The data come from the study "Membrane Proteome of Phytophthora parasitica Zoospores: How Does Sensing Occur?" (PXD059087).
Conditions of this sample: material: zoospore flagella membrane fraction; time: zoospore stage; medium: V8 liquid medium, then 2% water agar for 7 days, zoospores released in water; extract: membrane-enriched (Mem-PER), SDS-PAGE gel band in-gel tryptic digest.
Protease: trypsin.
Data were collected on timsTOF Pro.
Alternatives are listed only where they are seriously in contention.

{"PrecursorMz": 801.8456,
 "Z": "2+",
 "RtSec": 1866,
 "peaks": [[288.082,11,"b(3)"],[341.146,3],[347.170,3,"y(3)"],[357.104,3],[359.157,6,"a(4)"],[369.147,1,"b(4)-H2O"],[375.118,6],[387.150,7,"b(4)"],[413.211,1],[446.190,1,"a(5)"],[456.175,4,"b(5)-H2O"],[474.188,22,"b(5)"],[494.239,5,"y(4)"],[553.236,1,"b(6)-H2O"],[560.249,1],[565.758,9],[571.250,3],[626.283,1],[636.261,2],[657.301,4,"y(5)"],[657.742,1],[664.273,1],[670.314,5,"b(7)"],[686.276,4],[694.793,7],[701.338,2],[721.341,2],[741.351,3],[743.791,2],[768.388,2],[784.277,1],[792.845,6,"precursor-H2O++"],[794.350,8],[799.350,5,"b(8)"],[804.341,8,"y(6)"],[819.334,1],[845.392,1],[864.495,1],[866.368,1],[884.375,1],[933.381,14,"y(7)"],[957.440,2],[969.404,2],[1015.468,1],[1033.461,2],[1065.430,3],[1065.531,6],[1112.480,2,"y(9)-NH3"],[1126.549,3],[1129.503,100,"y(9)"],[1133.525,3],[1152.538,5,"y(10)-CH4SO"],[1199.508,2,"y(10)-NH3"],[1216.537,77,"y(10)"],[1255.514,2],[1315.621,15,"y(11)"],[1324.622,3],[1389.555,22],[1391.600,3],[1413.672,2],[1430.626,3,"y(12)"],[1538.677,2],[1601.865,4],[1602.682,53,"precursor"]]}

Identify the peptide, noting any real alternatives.
DGDVSPVEM[Oxidation]YFGDR
Confidence: high, 99%